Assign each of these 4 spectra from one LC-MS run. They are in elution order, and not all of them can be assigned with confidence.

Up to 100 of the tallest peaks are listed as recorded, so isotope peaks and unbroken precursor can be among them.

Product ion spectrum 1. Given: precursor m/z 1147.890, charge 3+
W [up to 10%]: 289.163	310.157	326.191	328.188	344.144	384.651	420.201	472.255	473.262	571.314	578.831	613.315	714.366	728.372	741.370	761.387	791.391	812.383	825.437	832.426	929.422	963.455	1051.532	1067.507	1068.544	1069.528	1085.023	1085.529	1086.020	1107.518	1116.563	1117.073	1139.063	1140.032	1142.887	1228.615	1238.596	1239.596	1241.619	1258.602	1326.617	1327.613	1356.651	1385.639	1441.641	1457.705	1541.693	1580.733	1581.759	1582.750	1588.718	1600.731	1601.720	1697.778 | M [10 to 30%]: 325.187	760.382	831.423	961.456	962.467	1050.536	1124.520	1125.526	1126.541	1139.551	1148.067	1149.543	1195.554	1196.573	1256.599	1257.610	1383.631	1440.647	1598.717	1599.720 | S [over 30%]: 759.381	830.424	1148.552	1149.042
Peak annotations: 289.163 is y2+ +NR, 420.201 is y3+ +M, 759.381 is y6+ +PEL, 830.424 is y7+ +A, 961.456 is y8+ +M, 1124.520 is y9+ +Y, 1195.554 is y10+ +A, 1326.617 is y11+ +M, 1383.631 is y12+ +G, 1440.647 is y13+ +G, 1541.693 is y14+ +T, 1598.717 is y15+ +G, 1697.778 is y16+ +V, 1085.023 is y20++, 328.188 is b3+ +VVE, 613.315 is b6+ +VDA, 714.366 is b7+ +T, 1068.544 is b8+ +K[Biotin], 741.370 is y6-H2O+, 1107.518 is y9-NH3+, 1580.733 is y15-H2O+, 963.455 is y18-H2O++, 1050.536 is b8-H2O+, 325.187 is PQV internal, 344.144 is EVD internal, 472.255 is PQVF internal, 326.191 is PQV internal isotope, 473.262 is PQVF internal isotope, 760.382 is y6+ isotope, 761.387 is y6+ 2nd isotope, 831.423 is y7+ isotope, 832.426 is y7+ 2nd isotope, 962.467 is y8+ isotope, 1051.532 is b8-H2O+ isotope, 1085.529 is y20++ isotope, 1125.526 is y9+ isotope, 1327.613 is y11+ isotope, 1441.641 is y13+ isotope, 1599.720 is y15+ isotope, 1600.731 is y15+ 2nd isotope
Top candidate: VVEVDATK[Biotin]GM[Oxidation]PQVFVGTGGMAYMAPELMNR at M+1, 75%; alternatively VVEVDATK[Biotin]GMP[Oxidation]QVFVGTGGMAYMAPELMNR at M+1, 10%

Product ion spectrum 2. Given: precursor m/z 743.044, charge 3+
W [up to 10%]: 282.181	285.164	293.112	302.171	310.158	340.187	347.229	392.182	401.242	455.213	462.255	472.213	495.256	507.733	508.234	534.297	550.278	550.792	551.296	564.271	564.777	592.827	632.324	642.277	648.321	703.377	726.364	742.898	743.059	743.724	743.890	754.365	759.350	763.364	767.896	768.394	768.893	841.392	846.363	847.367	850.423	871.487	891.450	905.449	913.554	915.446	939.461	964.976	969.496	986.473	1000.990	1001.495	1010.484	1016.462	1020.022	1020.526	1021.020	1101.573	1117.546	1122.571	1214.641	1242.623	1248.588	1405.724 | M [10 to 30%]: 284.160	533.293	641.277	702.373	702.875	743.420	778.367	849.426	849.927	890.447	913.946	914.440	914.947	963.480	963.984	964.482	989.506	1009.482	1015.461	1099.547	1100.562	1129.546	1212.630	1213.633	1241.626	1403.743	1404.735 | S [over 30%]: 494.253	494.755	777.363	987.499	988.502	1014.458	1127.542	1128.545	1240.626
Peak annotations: none
Top candidate: unassigned

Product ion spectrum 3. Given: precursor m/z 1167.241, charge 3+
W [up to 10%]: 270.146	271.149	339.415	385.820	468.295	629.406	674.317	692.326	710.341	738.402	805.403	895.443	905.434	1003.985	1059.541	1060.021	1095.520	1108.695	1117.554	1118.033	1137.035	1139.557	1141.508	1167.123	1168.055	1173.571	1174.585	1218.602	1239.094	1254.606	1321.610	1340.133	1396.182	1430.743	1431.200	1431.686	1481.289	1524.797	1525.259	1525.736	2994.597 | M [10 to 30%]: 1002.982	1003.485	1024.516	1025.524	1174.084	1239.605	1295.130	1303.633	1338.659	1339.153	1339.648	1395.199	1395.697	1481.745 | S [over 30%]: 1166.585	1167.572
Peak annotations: 468.295 is y4+, 1024.516 is y9+, 1139.557 is y10+ +D, 1254.606 is y11+ +D, 1002.982 is y18++, 1059.541 is y19++ +I, 1173.571 is y21++ +LD, 1239.094 is y22++ +M, 1338.659 is y24++ +AQ, 1395.199 is y25++ +I, 1430.743 is y26++ +A, 710.341 is b7+, 270.146 is b3-H2O+, 692.326 is b7-H2O+, 805.403 is b8-H2O+, 1003.485 is y18++ isotope, 1003.985 is y18++ 2nd isotope, 1025.524 is y9+ isotope, 1239.605 is y22++ isotope, 1339.153 is y24++ isotope, 1339.648 is y24++ 2nd isotope, 1395.697 is y25++ isotope
Top candidate: SSLYSTAIAQMLDIPVFHVNGDDPEAC[Carbamidomethyl]VHIAK at M+1, 80%; alternatively SSLYSTAIAQMLDIPVFHVN[Deamidated]GDDPEAC[Carbamidomethyl]VHIAK, 5%
Protein match: oxoglutarate dehydrogenase (succinyl-transferring) (sucA, Q1CZK3)

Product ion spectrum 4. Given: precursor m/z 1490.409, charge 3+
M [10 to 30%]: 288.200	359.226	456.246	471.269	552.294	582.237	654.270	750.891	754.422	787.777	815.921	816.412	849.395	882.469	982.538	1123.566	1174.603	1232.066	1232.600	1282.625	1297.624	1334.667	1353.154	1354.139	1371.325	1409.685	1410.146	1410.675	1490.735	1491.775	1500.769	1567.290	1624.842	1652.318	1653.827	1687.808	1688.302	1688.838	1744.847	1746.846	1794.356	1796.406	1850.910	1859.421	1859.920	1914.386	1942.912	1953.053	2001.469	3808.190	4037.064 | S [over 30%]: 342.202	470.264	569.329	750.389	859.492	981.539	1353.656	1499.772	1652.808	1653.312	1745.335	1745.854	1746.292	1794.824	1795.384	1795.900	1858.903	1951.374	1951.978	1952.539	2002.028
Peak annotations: 288.200 is y2+ +IR, 859.492 is y8+, 552.294 is y10++ +ED, 1174.603 is y11+ +A, 1499.772 is y14+ +PVE, 750.389 is y14++, 815.921 is y15++ +M, 1232.066 is y20++, 1353.154 is y22++ +LE, 1409.685 is y23++ +I, 1652.318 is y28++, 1687.808 is y29++ +A, 1744.847 is y30++ +N, 1794.356 is y31++ +V, 342.202 is b3+ +IEV, 470.264 is b4+ +Q, 569.329 is b5+ +V, 754.422 is b7+ +GQ, 882.469 is b8+ +Q, 981.539 is b9+ +V, 456.246 is EVQV internal, 471.269 is b4+ isotope, 750.891 is y14++ isotope, 982.538 is b9+ isotope, 1353.656 is y22++ isotope, 1500.769 is y14+ isotope, 1652.808 is y28++ isotope, 1653.312 is y28++ 2nd isotope, 1653.827 is y28++ 3rd isotope, 1688.302 is y29++ isotope
Top candidate: IEVQVGQQVNAGDTLVILESMK[Biotin]MEMPVEAEDGGTVKEIR, 30%

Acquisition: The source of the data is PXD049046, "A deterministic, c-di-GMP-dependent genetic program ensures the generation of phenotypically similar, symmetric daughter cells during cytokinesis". Taxonomy: Myxococcus xanthus. Digest: trypsin. Instrument: Orbitrap Exploris 480; fragmentation: HCD.